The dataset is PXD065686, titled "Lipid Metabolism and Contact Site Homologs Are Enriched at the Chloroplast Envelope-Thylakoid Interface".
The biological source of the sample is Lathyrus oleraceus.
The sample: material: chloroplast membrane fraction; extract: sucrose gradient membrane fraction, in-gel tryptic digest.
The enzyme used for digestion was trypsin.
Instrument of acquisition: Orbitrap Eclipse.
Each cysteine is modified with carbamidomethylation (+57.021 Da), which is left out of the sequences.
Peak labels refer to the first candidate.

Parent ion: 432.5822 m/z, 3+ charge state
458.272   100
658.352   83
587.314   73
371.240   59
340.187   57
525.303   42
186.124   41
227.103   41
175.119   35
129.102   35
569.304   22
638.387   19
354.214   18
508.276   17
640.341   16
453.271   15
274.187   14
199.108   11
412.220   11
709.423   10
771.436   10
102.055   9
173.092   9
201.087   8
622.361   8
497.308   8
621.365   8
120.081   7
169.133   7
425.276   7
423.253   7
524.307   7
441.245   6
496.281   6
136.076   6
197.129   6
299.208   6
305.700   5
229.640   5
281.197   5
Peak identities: 175.119 -> y1 +R | 274.187 -> y2 +V | 371.240 -> y3 +P | 458.272 -> y4 +S | 229.640 -> y4 2+ | 587.314 -> y5 +E | 658.352 -> y6 +A | 771.436 -> y7 +L | 186.124 -> b2 +GK | 412.220 -> b4 +PE | 525.303 -> b5 +L | 638.387 -> b6 +L | 709.423 -> b7 +A | 354.214 -> y3-NH3 | 441.245 -> y4-NH3 | 569.304 -> y5-H2O | 640.341 -> y6-H2O | 508.276 -> b5-NH3 | 621.365 -> b6-NH3 | 497.308 -> a5 | 169.133 -> internal PV-CO | 173.092 -> internal AE-CO | 197.129 -> internal PV | 199.108 -> internal PE-CO | 201.087 -> internal AE | 227.103 -> internal PE | 340.187 -> internal PEL | 453.271 -> internal PELL | 524.307 -> internal PELLA | 102.055 -> immonium E
Peptide matches:
  GKPELLAESPVR, 0.99
PTMs: none | Molecular formula: C57H98N16O18 | Monoisotopic mass: 1294.7245 Da | Intensity explained: 89% | Protein match: signal-recognition-particle GTPase (KIW84_031312, A0A9D4XQV9) | Residues: 457-468 | Observed mass: 1294.725 Da | Stretches of unproven order: G1-K2, P3-E4